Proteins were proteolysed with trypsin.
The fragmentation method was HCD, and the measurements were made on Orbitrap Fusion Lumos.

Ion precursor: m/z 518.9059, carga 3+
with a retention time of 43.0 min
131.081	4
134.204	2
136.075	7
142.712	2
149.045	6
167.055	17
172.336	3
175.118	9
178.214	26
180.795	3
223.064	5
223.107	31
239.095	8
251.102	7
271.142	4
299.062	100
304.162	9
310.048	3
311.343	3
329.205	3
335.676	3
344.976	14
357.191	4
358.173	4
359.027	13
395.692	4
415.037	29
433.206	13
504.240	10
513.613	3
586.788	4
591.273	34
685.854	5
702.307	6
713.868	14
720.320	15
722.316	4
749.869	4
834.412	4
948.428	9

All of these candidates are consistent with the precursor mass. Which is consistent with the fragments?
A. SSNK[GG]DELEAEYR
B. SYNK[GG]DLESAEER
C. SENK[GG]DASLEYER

Option B: SYNK[GG]DLESAEER. Looking at matched b and y ions, we get 1 for A, 9 for B and 2 for C.

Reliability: high
Identified fragments: 175.118 y1+, 304.162 y2+, 433.206 y3+, 504.240 y4+, 591.273 y5+, 720.320 y6+, 948.428 y8+, 251.102 b2+, 722.316 b5+, 702.307 y6-H2O+, 586.788 y9-H2O++, 223.107 a2+, 136.075 Imm-Y